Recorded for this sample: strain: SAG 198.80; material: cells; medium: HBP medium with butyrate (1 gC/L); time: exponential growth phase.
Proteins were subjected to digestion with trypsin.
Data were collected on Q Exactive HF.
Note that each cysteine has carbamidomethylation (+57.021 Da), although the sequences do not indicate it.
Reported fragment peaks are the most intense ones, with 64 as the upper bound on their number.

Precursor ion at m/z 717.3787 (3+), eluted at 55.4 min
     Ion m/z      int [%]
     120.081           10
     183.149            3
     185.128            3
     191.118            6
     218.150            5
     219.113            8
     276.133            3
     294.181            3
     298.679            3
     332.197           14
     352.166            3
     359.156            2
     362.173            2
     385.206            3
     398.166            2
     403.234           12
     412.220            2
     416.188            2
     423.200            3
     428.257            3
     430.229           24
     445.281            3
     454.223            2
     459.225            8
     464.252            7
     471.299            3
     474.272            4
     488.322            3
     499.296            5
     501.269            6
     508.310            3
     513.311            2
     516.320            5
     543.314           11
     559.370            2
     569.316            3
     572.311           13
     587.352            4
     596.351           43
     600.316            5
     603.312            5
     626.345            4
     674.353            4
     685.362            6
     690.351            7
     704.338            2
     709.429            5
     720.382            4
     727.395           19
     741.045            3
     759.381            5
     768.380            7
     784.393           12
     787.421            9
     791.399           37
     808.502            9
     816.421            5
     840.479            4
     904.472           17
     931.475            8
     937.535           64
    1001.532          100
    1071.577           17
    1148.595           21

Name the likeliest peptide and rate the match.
{"AFLALAEASQFPITM[+15.9949]LPDAK": "confident"}

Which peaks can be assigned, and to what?
* 120.081 = F immonium
* 185.128 = internal LA
* 191.118 = a2
* 218.150 = y2
* 219.113 = b2
* 276.133 = internal QF
* 332.197 = b3
* 359.156 = internal AEAS
* 362.173 = internal ITM[+15.9949]
* 385.206 = internal ALAE
* 403.234 = b4
* 412.220 = y4-18
* 430.229 = y4
* 445.281 = internal FLAL
* 459.225 = internal PITM[+15.9949]
* 488.322 = a5
* 501.269 = y9^2+
* 516.320 = b5
* 543.314 = y5
* 572.311 = internal PITM[+15.9949]L
* 587.352 = b6
* 626.345 = y6-64
* 690.351 = y6
* 727.395 = y7-64
* 791.399 = y7
* 840.479 = y8-64
* 904.472 = y8
* 937.535 = y9-64
* 1001.532 = y9
* 1148.595 = y10

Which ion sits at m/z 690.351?
m/z 690.351 is assigned as y6, that is, the last 6 residues (MLPDAK), charge 1+.

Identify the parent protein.
pyruvate decarboxylase (PPAR00522_LOCUS19080, A0A7S0VED7, Polytomella parva), residues 232 to 251.

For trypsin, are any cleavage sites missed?
There are none.